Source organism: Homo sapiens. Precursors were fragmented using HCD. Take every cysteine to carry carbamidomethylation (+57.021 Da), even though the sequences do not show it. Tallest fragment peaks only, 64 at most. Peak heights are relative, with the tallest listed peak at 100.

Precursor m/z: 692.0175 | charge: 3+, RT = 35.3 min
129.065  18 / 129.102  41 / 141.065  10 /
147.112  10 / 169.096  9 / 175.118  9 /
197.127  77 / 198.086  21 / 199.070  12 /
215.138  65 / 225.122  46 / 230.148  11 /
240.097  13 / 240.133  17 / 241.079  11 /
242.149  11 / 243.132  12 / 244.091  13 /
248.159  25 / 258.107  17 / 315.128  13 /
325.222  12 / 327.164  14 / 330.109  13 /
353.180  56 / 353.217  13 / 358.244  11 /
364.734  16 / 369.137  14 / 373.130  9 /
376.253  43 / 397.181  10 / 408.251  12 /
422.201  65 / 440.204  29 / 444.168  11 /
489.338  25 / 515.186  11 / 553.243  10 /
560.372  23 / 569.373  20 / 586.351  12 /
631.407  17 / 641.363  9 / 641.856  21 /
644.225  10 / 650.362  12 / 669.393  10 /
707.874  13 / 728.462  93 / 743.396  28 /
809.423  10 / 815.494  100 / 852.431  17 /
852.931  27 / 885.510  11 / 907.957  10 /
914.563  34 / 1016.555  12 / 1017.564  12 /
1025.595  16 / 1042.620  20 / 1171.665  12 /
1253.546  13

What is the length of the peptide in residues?
A total of 19 residues.

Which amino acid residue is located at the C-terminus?
T, that is, threonine.

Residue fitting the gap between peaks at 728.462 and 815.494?
The two peaks differ by 87.032; this matches serine (S), residue mass 87.032.

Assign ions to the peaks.
y2 +KT (248.159) | y3 +K (376.253) | y4 +I (489.338) | y5 +A (560.372) | y6 +A (631.407) | y7 +P (728.462) | y7^2+ (364.734) | y8 +S (815.494) | y8^2+ (408.251) | y9 +V (914.563) | y10 +Q (1042.620) | y11 +E (1171.665) | y12^2+ +Q (650.362) | y13^2+ +D (707.874) | y14^2+ +A (743.396) | y16^2+ +SM (852.431) | b2 +EL (243.132) | y2-H2O (230.148) | y3-H2O (358.244) | y10-NH3 (1025.595) | y12-H2O^2+ (641.363) | y12-NH3^2+ (641.856) | b2-H2O (225.122) | b3-H2O (353.180) | a2 (215.138) | int(PA) (169.096) | int(QE-H2O) (240.097) | int(PAA) (240.133) | int(LQ) (242.149) | int(DQ) (244.091) | int(QE) (258.107) | int(ADQ) (315.128) | int(SPAA) (327.164) | int(PAAI) (353.217) | int(DQE) (373.130) | int(ADQE) (444.168) | y16^2+ iso1 (852.931)

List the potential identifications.
ELQSMADQEQVSPAAIKKT, probability 99%

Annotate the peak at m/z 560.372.
m/z 560.372 is assigned as y5, that is, the last 5 residues (AIKKT), charge 1+.